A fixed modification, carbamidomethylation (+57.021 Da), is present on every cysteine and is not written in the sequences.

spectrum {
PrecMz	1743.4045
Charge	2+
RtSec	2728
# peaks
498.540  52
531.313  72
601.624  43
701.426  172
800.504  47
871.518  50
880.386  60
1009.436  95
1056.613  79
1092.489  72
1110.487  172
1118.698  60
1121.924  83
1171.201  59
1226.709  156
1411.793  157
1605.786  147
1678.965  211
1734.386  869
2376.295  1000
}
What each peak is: 531.313 -> y(5), 701.426 -> y(7), 871.518 -> y(9), 880.386 -> b(8), 1009.436 -> b(9), 1056.613 -> y(11), 1092.489 -> b(10)-H2O, 1110.487 -> b(10), 1226.709 -> y(13), 1411.793 -> y(15), 1605.786 -> b(15), 1678.965 -> y(18), 1734.386 -> prec-H2O++, 2376.295 -> y(25)
Best match: TPGHPENFETPGIEVTTGPLGQGIANAVGLALAEK
Match confidence: 0.90
Not ruled out: none
Chemical formula: C154H245N41O51
Precursor mass error: +3.0 ppm
Neutral mass: 3484.794 Da

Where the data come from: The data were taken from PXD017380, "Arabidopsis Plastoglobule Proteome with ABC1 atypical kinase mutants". The biological material was derived from Arabidopsis thaliana. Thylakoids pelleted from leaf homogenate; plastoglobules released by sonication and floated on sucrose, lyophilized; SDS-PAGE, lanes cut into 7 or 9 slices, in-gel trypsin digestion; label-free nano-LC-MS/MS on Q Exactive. Sample conditions: strain: Col-0; time: 2.5 weeks growth; medium: soil, 16 hour photoperiod. Digest: trypsin. The instrument used was Q Exactive.